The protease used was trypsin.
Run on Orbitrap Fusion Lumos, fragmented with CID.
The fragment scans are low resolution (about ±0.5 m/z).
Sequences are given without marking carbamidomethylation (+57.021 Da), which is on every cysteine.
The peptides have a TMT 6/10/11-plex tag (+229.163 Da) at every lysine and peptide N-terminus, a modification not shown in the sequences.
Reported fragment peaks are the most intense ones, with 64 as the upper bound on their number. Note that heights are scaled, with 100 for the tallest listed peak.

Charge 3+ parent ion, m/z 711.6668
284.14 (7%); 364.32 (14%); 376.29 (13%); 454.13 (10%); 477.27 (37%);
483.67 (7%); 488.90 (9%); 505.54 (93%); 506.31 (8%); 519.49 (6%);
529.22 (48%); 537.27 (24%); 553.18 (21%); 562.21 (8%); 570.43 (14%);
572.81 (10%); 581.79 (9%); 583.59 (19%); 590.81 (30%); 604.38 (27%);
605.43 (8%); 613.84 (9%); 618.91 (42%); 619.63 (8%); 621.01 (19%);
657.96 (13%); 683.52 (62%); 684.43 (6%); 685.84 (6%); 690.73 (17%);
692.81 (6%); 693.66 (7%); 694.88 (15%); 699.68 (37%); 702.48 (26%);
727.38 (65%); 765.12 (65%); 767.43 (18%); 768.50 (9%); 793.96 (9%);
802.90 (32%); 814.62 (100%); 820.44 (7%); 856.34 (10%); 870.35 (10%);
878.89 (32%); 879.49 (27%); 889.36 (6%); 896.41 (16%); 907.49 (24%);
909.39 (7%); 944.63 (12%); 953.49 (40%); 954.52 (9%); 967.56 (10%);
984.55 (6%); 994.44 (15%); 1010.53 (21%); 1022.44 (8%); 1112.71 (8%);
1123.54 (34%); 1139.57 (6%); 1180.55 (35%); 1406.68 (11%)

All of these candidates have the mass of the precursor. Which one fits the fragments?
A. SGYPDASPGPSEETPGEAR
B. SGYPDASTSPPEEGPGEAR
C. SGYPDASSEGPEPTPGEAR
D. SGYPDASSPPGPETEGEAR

The peptide is SGYPDASSEGPEPTPGEAR (C).

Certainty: near certain
Labelled peaks: y10^2 = 505.54, y7 = 727.38, y5 = 529.22, y9 = 953.49, y9^2 = 477.27, b10 = 1180.55, b9 = 1123.54, b14^2 = 802.90, b10^2 = 590.81, a7 = 879.49, b7 = 907.49, b3 = 537.27, y10 = 1010.53, b9-18^2 = 553.18, b8 = 994.44, b12-18^2 = 694.88, y11^2 = 570.43, y7^2 = 364.32, b17^2 = 944.63, b12 = 1406.68, y8 = 856.34, y12^2 = 613.84, y9 iso1 = 954.52, b10-18^2 = 581.79, b14-18^2 = 793.96, b9^2 = 562.21, b6 = 820.44, y18^2 = 909.39, y11 = 1139.57, y14^2 = 692.81, b7-18 = 889.36